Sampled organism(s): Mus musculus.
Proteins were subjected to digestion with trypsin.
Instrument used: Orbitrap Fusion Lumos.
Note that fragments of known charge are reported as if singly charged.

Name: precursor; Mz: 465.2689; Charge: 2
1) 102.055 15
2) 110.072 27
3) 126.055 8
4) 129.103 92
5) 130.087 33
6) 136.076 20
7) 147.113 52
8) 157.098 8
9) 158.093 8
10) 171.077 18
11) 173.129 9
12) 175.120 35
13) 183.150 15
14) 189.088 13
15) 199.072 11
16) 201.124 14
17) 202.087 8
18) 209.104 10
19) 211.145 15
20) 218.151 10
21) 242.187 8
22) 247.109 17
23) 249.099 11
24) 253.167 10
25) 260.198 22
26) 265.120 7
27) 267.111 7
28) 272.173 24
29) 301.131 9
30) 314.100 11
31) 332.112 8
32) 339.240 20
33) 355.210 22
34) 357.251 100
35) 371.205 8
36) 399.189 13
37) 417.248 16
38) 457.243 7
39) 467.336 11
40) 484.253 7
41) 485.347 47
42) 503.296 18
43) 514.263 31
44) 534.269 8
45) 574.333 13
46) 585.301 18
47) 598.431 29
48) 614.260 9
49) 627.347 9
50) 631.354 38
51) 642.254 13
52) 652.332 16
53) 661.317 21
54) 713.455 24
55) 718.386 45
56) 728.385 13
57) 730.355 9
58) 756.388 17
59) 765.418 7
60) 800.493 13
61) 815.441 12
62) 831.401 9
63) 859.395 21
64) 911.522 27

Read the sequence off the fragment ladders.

The precursor ion at m/z 465.2689 carries charge 2+, so its neutral mass is 928.523 Da.

y ladder as read from the C-terminus, with water plus a proton (19.018) as the base:
y1 147.113: +128.095 = K
y2 260.198: +113.085 = L/I
y3 357.251: +97.053 = P
y4 485.347: +128.096 = K
y5 598.431: +113.084 = L/I
y6 713.455: +115.024 = D
y7 800.493: +87.038 = S
Interval from the last y ion to the full peptide (MH+): 129.04 = E

We match the spectrum to ESDIKPLK, calculated mass 928.523 Da. Telling L from I takes more than these masses.

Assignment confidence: confident, 99%
Marked peaks: 102.06 = a1; 129.10 = y1-H2O; 130.09 = y1-NH3; 147.11 = y1; 189.09 = a2; 199.07 = b2-H2O; 242.19 = y2-H2O; 260.20 = y2; 314.10 = b3-H2O; 332.11 = b3; 339.24 = y3-H2O; 357.25 = y3; 467.34 = y4-H2O; 485.35 = y4; 598.43 = y5; 652.33 = b6-H2O; 713.46 = y6; 765.42 = b7-H2O; 800.49 = y7